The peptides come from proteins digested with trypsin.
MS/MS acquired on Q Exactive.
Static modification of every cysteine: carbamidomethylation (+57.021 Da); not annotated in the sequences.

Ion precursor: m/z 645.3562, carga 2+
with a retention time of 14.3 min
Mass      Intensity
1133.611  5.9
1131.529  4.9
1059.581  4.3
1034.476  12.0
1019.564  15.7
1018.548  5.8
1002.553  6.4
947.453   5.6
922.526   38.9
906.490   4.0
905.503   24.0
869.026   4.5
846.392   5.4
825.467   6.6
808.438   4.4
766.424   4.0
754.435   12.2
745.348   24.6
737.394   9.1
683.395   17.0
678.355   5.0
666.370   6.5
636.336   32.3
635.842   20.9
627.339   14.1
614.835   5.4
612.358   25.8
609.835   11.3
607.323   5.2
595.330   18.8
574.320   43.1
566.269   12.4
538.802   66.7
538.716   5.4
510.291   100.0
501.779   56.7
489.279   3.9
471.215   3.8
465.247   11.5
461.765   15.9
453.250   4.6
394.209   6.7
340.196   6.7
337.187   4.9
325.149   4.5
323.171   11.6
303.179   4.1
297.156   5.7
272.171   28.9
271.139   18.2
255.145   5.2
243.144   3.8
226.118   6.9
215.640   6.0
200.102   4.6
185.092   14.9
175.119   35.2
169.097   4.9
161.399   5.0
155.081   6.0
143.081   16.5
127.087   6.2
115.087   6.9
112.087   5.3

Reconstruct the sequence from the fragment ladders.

Precursor neutral mass is 1288.698 Da (m/z 645.3562, charge state 2+).

Reading the y ions from the C-terminus, with water plus a proton (19.018) as the start:
y1 175.119: +156.101 = R
y2 272.171: +97.052 = P
y? 612.358: +340.187 = a gap, not read here
y? 683.395: +71.037 = A
y? 754.435: +71.040 = A
y? 825.467: +71.032 = A
y? 922.526: +97.059 = P
y? 1019.564: +97.038 = P
Whole peptide (MH+) minus the last y ion: 270.14 = a gap that fits N + R (order open)

Starting from a proton (1.007), the b series reads from the N-terminus:
b2 143.081: +142.074 = a gap consistent with A + A
b? 271.139: +128.058 = a gap that fits Q, or A + G (order open)
b? 465.247: +194.108 = a gap consistent with P + P
b? 607.323: +142.076 = a gap consistent with A + A
b? 678.355: +71.032 = A
b? 1018.548: +340.193 = a gap, not read here
Last b -> MH+ - H2O (whole peptide): 253.15 = a gap that fits P + R (order open)

That gives {142.074}{128.058}PPAAA{340.193}PR; these steps do not settle the rest.

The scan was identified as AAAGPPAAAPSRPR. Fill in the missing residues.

AA accounts for the 142.074 gap (calc. 142.074).
AG accounts for the 128.058 gap (calc. 128.059).
PSR accounts for the 340.193 gap (calc. 340.186).
Calculated mass 1288.700 Da; observed 1288.698 Da.

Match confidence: 0.99
Assignments: y1 at 175.119; y2 at 272.171; y5 at 612.358; y6 at 683.395; y7 at 754.435; y8 at 825.467; y9 at 922.526; y9 2+ at 461.765; y10 at 1019.564; y10 2+ at 510.291; y11 2+ at 538.802; y12 2+ at 574.320; y13 2+ at 609.835; b2 at 143.081; b4 at 271.139; b6 at 465.247; b8 at 607.323; b9 at 678.355; b12 at 1018.548; y2-NH3 at 255.145; y5-NH3 at 595.330; y6-NH3 at 666.370; y7-NH3 at 737.394; y8-NH3 at 808.438; y9-NH3 at 905.503; y9-NH3 2+ at 453.250; y10-NH3 at 1002.553; y10-NH3 2+ at 501.779; y11-NH3 at 1059.581; a2 at 115.087; a4 at 243.144; internal GP-CO at 127.087; internal GP at 155.081; internal PA at 169.097; internal PS at 185.092; internal AAG at 200.102; internal AGP at 226.118; internal AAGP at 297.156; internal AGPP at 323.171; internal PPAA at 337.187; Imm-R-NH3 at 112.087